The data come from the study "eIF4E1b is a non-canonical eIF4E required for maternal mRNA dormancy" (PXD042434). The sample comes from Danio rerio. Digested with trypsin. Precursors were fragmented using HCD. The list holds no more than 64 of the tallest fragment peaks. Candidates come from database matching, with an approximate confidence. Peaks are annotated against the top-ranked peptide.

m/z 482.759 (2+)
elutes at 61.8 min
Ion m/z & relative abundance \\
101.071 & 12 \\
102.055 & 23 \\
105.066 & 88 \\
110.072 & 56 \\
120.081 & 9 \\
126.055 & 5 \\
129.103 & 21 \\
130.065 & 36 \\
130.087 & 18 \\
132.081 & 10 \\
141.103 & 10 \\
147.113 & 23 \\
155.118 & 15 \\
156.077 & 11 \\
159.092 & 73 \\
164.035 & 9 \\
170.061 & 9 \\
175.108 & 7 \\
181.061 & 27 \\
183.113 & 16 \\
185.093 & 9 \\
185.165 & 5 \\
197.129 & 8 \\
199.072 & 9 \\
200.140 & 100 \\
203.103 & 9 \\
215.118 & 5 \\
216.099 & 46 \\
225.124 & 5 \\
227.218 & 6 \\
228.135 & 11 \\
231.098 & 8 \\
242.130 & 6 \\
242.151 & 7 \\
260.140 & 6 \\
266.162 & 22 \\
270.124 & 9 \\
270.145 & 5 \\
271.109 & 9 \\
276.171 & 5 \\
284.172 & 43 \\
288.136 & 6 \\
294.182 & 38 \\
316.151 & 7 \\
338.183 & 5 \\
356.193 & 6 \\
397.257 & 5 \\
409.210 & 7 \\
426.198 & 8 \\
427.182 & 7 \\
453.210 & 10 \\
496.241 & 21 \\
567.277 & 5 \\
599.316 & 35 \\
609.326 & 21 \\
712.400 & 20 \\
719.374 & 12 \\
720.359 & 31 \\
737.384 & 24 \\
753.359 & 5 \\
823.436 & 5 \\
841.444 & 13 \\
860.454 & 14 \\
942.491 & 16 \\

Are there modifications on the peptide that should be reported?
The answer is no.

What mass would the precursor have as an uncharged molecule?
Taking the proton mass 1.00728 off the m/z and then multiplying by 2 gives 963.503 Da.

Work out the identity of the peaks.
147.113 = y1, 294.182 = y2, 409.210 = y3, 496.241 = y4, 609.326 = y5, 737.384 = y6, 228.135 = b2, 356.193 = b3, 129.103 = y1-H2O, 130.087 = y1-NH3, 276.171 = y2-H2O, 719.374 = y6-H2O, 720.359 = y6-NH3, 338.183 = b3-H2O, 200.140 = a2, 316.151 = internal-LSD, 101.071 = imm Q, 120.081 = imm F

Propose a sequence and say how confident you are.
  NIQLSDFK: high, 99%

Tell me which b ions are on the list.
b2 and b3.

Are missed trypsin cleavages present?
Zero missed sites.

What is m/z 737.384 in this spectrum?
Peak at m/z 737.384, assigned y6: the last 6 residues (QLSDFK), charge 1+.

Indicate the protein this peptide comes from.
Myosin-11a isoform X1 (myh11a, A0A8M9QFE6), residues 1377 to 1384.